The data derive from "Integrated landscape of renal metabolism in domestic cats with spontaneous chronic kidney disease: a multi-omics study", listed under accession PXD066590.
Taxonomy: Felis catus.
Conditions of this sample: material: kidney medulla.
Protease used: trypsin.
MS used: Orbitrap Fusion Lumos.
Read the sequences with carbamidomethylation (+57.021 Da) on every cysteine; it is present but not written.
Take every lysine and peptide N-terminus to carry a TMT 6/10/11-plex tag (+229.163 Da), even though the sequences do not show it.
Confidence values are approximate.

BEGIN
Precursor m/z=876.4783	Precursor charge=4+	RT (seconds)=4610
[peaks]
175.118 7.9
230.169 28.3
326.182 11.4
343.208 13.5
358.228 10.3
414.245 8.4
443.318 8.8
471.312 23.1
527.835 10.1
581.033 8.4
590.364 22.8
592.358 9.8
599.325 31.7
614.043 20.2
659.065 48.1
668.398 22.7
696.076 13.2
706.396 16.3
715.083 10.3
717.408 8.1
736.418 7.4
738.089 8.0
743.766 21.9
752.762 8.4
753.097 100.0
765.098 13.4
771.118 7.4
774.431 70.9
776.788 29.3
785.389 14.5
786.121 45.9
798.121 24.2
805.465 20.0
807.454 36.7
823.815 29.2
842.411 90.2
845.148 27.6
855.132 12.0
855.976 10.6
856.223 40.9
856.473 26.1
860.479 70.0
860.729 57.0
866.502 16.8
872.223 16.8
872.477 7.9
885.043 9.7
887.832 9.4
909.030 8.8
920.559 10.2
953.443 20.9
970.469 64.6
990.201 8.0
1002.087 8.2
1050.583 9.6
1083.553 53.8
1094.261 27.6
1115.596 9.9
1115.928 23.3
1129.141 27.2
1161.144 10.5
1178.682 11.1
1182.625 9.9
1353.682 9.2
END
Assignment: AGIPKEEVKEAYM[Oxidation]GNVLQGGEGQAPAR, secure
Formula: C144[13C]12H255N38[15N]3O47S
Monoisotopic mass: 3501.8858 Da
Explained intensity: 57%
Bonds covered: 18 of 26
Protein's organism: Felis catus
Neutral mass: 3501.884 Da
Stretches of unproven order: A1-G2, P4-E6, V8-E10, G20-E21, G22-Q23, P25-A26
Explained peaks: 175.118 is y1, 343.208 is y3, 414.245 is y4, 599.325 is y6, 785.389 is y8, 842.411 is y9, 970.469 is y10, 1083.553 is y11, 1182.625 is y12, 1353.682 is y14, 358.228 is b2, 471.312 is b3, 527.835 is b6++, 592.358 is b7++, 885.043 is b10++, 590.364 is b10+++, 920.559 is b11++, 614.043 is b11+++, 1002.087 is b12++, 668.398 is b12+++, 717.408 is b13+++, 736.418 is b14+++, 1161.144 is b15++, 774.431 is b15+++, 807.454 is b16+++, 845.148 is b17+++, 887.832 is b18+++, 326.182 is y3-NH3, 953.443 is y10-NH3, 443.318 is a3, 860.479 is prec-CH4SO++++, 872.223 is prec-NH3++++, 230.169 is intact tag, 860.729 is prec-CH4SO++++ 13C, 872.477 is prec-NH3++++ 13C